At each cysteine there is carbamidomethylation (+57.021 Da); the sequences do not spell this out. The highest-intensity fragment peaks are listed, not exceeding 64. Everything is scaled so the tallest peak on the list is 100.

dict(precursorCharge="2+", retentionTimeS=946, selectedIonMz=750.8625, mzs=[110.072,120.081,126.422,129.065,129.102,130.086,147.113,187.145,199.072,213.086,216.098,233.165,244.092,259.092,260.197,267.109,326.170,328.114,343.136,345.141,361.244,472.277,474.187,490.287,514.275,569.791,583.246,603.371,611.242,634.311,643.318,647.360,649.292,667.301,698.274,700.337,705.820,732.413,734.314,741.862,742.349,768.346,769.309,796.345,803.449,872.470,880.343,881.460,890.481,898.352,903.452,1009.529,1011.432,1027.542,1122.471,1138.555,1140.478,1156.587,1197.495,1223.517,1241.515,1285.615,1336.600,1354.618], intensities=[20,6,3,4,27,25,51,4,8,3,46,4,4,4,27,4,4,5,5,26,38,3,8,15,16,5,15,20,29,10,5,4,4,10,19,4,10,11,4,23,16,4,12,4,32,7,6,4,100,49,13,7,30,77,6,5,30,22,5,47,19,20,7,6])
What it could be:
1. TNEEHSAEIETLK | 99%
PTMs: none
Molecular formula: C62H101N17O26
Theoretical neutral mass: 1499.7104 Da
Intensity explained: 89%
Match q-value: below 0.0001
Species: Sordaria macrospora
Stretches of unproven order: none
Identified fragments:
| m/z | ion |
|---|---|
| 110.072 | imm. H |
| 129.102 | y1-18 |
| 130.086 | y1-17 |
| 147.113 | y1 |
| 199.072 | b2-17 |
| 216.098 | b2 |
| 244.092 | internal-NE |
| 259.092 | internal-EE |
| 260.197 | y2 |
| 267.109 | internal-EH |
| 328.114 | b3-17 |
| 345.141 | b3 |
| 361.244 | y3 |
| 472.277 | y4-18 |
| 474.187 | b4 |
| 490.287 | y4 |
| 514.275 | y9(2+) |
| 569.791 | y10-18(2+) |
| 583.246 | a5 |
| 603.371 | y5 |
| 611.242 | b5 |
| 634.311 | y11-18(2+) |
| 643.318 | y11(2+) |
| 698.274 | b6 |
| 700.337 | y12(2+) |
| 732.413 | y6 |
| 741.862 | prec-18(2+) |
| 742.349 | prec-17(2+) |
| 769.309 | b7 |
| 803.449 | y7 |
| 872.470 | y8-18 |
| 880.343 | b8-18 |
| 890.481 | y8 |
| 898.352 | b8 |
| 1009.529 | y9-18 |
| 1011.432 | b9 |
| 1027.542 | y9 |
| 1122.471 | b10-18 |
| 1140.478 | b10 |
| 1156.587 | y10 |
| 1223.517 | b11-18 |
| 1285.615 | y11 |
| 1336.600 | b12-18 |
| 1354.618 | b12 |

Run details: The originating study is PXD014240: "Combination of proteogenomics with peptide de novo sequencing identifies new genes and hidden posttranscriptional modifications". Taxon: Sordaria macrospora. Enzyme: trypsin.